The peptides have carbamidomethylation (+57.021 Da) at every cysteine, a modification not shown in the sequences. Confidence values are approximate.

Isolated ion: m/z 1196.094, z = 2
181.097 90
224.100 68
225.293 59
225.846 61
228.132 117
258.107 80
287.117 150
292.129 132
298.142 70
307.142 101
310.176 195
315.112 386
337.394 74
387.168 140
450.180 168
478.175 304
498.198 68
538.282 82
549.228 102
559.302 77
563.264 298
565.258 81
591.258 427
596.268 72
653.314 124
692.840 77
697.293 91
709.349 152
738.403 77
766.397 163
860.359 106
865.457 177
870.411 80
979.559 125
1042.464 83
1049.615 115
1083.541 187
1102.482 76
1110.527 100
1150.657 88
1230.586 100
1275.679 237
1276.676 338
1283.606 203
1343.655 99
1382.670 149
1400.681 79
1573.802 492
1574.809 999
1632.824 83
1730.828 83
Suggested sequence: VQPGCYLPSNPEAIVLDIDYK
Reliability: strong
Competing matches: n/a
Molecular formula: C108H167N25O34S
Backbone bonds with an ion: 8 of 20
Species: Homo sapiens
Identified fragments:
181.097 90 none
224.100 68 none
225.293 59 none
225.846 61 none
228.132 117 b2
258.107 80 none
287.117 150 none
292.129 132 none
298.142 70 none
307.142 101 none
310.176 195 y2
315.112 386 none
337.394 74 none
387.168 140 none
450.180 168 none
478.175 304 none
498.198 68 none
538.282 82 y4
549.228 102 none
559.302 77 none
563.264 298 none
565.258 81 none
591.258 427 none
596.268 72 none
653.314 124 y5
692.840 77 none
697.293 91 none
709.349 152 none
738.403 77 none
766.397 163 y6
860.359 106 none
865.457 177 y7
870.411 80 none
979.559 125 none
1042.464 83 none
1049.615 115 none
1083.541 187 none
1102.482 76 none
1110.527 100 none
1150.657 88 none
1230.586 100 none
1275.679 237 y11
1276.676 338 y11 iso1
1283.606 203 none
1343.655 99 none
1382.670 149 none
1400.681 79 none
1573.802 492 y14
1574.809 999 none
1632.824 83 none
1730.828 83 none
Likely interfering peptide: YQQELEEEIKELYENFCK, charge 2, m/z 1196.55; its peaks: 292.129 = b2; 307.142 = y2; 549.228 = b4; 697.293 = y5; 860.359 = y6; 1102.482 = y8; 1343.655 = y10

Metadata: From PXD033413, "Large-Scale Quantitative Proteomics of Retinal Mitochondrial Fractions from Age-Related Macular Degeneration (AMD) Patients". organism=Homo sapiens. Protease for the digest: trypsin. MS/MS acquired on Orbitrap Fusion Lumos.